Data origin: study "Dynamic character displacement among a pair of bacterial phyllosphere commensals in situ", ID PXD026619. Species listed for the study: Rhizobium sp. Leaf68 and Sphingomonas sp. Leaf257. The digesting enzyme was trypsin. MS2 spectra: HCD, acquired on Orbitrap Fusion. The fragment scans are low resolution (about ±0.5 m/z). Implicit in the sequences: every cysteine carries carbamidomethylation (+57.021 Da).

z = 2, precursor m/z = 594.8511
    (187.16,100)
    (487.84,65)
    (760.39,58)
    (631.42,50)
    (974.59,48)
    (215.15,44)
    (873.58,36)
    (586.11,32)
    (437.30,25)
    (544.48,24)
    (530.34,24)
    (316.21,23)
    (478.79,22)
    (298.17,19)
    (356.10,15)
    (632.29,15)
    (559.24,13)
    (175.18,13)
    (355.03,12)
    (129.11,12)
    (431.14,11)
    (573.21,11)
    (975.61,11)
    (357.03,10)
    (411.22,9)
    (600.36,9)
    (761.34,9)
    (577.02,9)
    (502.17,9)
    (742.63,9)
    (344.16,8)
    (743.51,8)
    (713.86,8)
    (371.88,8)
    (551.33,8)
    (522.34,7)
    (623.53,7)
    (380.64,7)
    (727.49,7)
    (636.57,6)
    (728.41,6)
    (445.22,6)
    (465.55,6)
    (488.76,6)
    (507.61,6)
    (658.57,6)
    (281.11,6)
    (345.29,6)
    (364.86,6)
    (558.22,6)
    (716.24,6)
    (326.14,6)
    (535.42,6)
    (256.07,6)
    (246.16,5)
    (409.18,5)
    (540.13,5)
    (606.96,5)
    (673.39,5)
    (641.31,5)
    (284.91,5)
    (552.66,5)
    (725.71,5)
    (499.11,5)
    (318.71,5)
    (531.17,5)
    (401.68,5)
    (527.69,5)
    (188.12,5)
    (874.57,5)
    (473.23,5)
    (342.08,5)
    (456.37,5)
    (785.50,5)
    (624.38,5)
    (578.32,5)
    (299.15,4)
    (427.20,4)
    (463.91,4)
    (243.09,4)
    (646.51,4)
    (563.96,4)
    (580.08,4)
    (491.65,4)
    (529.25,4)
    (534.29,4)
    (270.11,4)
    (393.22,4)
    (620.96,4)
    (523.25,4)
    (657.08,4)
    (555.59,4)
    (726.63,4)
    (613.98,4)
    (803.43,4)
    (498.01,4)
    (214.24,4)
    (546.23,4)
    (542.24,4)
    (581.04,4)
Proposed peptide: TLTLETGKVAR
Probability correct: 99%
Modified residues: none; Theoretical neutral mass: 1187.6874 Da; Share of listed intensity explained: 59%; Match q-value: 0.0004; Neutral mass: 1187.688 Da; Order not fixed by the main ion series: G7-K8
Peaks accounted for: y1 +R at 175.18, y2 +A at 246.16, y3 +V at 345.29, y5 +GK at 530.34, y6 +T at 631.42, y7 +E at 760.39, y8 +L at 873.58, y8++ at 437.30, y9 +T at 974.59, y9++ at 487.84, y10++ +L at 544.48, b2 +TL at 215.15, b3 +T at 316.21, y9-H2O++ at 478.79, b3-H2O at 298.17, b4-H2O at 411.22, b6-H2O at 641.31, a2 at 187.16, p-H2O++ at 586.11, y5 13C at 531.17, y6 13C at 632.29, y7 13C at 761.34, y8 13C at 874.57, y9 13C at 975.61